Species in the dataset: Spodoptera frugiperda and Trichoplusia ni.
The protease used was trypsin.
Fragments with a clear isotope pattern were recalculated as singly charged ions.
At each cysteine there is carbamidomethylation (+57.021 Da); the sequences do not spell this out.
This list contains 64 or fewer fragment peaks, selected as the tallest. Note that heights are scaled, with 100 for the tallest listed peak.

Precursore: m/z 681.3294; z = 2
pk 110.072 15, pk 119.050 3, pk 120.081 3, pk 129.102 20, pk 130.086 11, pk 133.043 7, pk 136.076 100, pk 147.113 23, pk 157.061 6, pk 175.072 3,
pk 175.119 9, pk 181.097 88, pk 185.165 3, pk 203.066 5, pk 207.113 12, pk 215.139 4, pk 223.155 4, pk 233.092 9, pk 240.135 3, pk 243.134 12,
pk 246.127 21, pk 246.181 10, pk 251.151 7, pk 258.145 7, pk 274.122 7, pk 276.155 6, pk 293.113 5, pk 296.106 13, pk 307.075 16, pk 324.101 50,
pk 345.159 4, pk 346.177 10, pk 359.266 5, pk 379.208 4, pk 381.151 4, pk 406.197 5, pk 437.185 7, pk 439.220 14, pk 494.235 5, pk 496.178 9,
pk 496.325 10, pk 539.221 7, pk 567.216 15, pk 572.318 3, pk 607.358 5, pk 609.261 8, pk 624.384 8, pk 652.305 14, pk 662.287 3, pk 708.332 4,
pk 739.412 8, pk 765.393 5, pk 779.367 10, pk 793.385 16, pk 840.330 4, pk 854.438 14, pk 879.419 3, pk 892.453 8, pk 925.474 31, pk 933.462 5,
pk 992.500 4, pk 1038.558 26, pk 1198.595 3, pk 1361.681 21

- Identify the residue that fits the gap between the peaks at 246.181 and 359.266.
  That is a gap of 113.085, so it matches leucine or isoleucine (L/I) (residue mass 113.084).

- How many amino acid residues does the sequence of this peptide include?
  Residues: 11.

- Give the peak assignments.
  147.113 (y1 +K) | 246.181 (y2 +V) | 359.266 (y3 +I) | 496.325 (y4 +H) | 624.384 (y5 +Q) | 739.412 (y6 +D) | 854.438 (y7 +D) | 925.474 (y8 +A) | 1038.558 (y9 +L) | 1198.595 (y10 +C) | 324.101 (b2 +YC) | 437.185 (b3 +L) | 129.102 (y1-H2O) | 130.086 (y1-NH3) | 607.358 (y5-NH3) | 296.106 (a2) | 223.155 (int(HI-CO)) | 246.127 (int(CL-CO)) | 251.151 (int(HI)) | 274.122 (int(CL)) | 345.159 (int(CLA)) | 379.208 (int(QHI)) | 381.151 (int(DQH)) | 494.235 (int(DQHI)) | 496.178 (int(DDQH)) | 110.072 (imm(H)) | 133.043 (imm(C(cam))) | 136.076 (imm(Y))

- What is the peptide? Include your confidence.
  YCLADDQHIVK
Chance of being right: 99%

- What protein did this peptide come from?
  SFRICE_002264 (SFRICE_002264, A0A2H1WBE1, Spodoptera frugiperda), residues 196 to 206; the same sequence is also encoded elsewhere (other genes: 1).

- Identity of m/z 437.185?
  Ion b3 is the peak at m/z 437.185: the first 3 residues (YCL), charge 1+.

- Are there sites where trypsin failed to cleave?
  Zero.

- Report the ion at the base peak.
  The ion at m/z 136.076 is imm(Y), corresponding to the immonium ion of tyrosine.